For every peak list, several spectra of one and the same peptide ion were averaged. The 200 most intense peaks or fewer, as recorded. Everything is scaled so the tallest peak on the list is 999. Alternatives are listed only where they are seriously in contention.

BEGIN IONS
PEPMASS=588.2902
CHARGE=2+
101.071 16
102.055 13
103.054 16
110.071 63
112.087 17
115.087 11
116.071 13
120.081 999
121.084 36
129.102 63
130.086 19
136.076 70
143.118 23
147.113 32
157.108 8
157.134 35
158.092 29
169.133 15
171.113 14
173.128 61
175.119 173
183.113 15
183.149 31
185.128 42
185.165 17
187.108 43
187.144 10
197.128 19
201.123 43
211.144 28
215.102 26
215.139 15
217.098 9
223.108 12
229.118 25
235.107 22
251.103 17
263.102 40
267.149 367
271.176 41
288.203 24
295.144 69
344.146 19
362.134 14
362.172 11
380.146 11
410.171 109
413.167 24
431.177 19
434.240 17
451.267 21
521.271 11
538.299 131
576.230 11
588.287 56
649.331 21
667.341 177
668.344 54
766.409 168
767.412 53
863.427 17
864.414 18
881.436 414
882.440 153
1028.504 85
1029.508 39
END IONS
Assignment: FFDVESYLR (99%)
Monoisotopic mass: 1174.5659 Da
Bonds covered: 8 of 8
Annotation:
175.119: y1
288.203: y2
451.267: y3
538.299: y4
667.341: y5
766.409: y6
881.436: y7
1028.504: y8
295.144: b2
410.171: b3
157.108: y1-18
158.092: y1-17
271.176: y2-17
434.240: y3-17
521.271: y4-17
649.331: y5-18
863.427: y7-18
864.414: y7-17
267.149: a2
588.287: parent^2+
187.108: DV-28 internal
201.123: VE-28 internal
215.102: DV internal
223.108: SY-28 internal
229.118: VE internal
235.107: FD-28 internal
251.103: SY internal
263.102: FD internal
344.146: DVE internal
362.134: ESY-18 internal
362.172: FDV internal
380.146: ESY internal
431.177: DVES internal
102.055: immonium E
112.087: immonium R-17
120.081: immonium F
136.076: immonium Y
121.084: immonium F iso1
668.344: y5 iso1
767.412: y6 iso1
882.440: y7 iso1
1029.508: y8 iso1

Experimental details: organism=Escherichia coli. Fragment ions were generated by HCD.